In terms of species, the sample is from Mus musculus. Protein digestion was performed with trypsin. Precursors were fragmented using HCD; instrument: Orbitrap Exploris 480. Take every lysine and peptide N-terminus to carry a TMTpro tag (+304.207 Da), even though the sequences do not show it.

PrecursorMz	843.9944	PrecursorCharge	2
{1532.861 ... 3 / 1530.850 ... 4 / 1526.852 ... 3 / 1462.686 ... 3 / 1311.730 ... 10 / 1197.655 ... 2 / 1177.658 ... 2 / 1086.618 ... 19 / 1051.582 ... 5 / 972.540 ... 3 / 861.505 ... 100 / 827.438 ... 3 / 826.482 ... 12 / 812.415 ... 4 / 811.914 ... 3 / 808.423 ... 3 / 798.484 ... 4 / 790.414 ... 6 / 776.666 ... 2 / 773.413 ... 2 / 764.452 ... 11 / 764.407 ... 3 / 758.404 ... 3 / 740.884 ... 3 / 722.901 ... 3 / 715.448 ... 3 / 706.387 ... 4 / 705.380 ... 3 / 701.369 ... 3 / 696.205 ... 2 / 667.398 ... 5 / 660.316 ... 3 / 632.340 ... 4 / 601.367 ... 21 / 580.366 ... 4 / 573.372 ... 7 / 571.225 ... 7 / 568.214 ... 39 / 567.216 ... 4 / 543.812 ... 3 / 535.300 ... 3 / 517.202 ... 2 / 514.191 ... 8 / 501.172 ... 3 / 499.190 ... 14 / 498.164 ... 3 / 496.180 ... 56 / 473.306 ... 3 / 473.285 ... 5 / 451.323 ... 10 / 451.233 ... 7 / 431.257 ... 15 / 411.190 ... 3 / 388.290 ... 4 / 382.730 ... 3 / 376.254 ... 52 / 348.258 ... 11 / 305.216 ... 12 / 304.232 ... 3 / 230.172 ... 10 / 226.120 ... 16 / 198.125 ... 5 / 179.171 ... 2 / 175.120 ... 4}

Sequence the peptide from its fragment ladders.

Precursor at m/z 843.9944 and 2+, hence neutral mass 1685.974 Da.

With water plus a proton (19.018) as the starting point, the y ladder from the C-terminus reads:
y1 451.323: +432.305 = K(+304.21)
y2 580.366: +129.043 = E
y3 667.398: +87.032 = S
y4 764.452: +97.054 = P
y5 861.505: +97.053 = P
y7 1086.618: +225.113 = a mass that would fit P + Q
y9 1311.730: +225.112 = a mass that would fit P + Q
MH+ exceeds the last y ion by 375.25, corresponding to A with the terminal +304.21

b series, read from the N-terminus, starting from a proton (1.007):
b1 376.254: +375.247 = A with the terminal +304.21
b2 473.306: +97.052 = P
b3 601.367: +128.061 = Q
b5 826.482: +225.115 = a mass that would fit P + Q

From these steps alone: APQ<225.115>PPSEK.

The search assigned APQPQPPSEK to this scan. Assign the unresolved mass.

The gap of 225.115 is PQ, calculated 225.111.
The whole peptide comes to 1685.960 Da, against 1685.974 measured.

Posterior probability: 99%
Fragment annotation: y1 (451.323), y2 (580.366), y3 (667.398), y4 (764.452), y5 (861.505), y5²⁺ (431.257), y7 (1086.618), y7²⁺ (543.812), y9 (1311.730), b1 (376.254), b2 (473.306), b3 (601.367), b5 (826.482), y6-NH3 (972.540), y7-NH3²⁺ (535.300), y8-NH3 (1197.655), a1 (348.258), a3 (573.372), a5 (798.484), int(PQ-CO) (198.125), int(PQ) (226.120), int(PPSE) (411.190), int(PQPQ) (451.233), cleaved tag (305.216)